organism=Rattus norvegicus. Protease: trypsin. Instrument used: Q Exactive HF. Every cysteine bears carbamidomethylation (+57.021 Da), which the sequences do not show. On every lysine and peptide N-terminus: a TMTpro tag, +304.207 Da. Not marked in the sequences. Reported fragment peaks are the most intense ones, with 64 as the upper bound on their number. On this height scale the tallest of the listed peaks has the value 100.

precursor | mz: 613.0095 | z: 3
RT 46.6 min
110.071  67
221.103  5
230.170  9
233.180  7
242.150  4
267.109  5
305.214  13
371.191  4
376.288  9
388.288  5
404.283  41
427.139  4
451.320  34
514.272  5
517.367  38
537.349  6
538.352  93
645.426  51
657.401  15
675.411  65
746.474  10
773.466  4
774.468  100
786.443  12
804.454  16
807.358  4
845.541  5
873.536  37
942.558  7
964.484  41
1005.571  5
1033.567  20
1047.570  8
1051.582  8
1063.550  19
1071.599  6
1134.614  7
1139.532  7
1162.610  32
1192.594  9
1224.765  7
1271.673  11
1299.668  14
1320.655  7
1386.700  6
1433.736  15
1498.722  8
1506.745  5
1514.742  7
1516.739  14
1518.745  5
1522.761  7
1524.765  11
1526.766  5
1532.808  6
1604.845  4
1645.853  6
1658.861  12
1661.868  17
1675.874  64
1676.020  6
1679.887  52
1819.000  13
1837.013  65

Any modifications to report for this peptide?
No modifications to list.

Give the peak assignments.
451.320	y1
538.352	y2
675.411	y3
804.454	y4
964.484	y5
1063.550	y6
1192.594	y7
1320.655	y8
1433.736	y9
404.283	b1
517.367	b2
645.426	b3
774.468	b4
873.536	b5
1033.567	b6
1162.610	b7
1299.668	b8
1386.700	b9
657.401	y3-H2O
786.443	y4-H2O
376.288	a1
746.474	a4
845.541	a5
1005.571	a6
1134.614	a7
1271.673	a8
1837.013	p
242.150	internal-LQ
267.109	internal-EH
371.191	internal-LQE
427.139	internal-CEH
110.071	immonium H
305.214	intact tag

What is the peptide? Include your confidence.
VLQEVCEHSK, probability 99%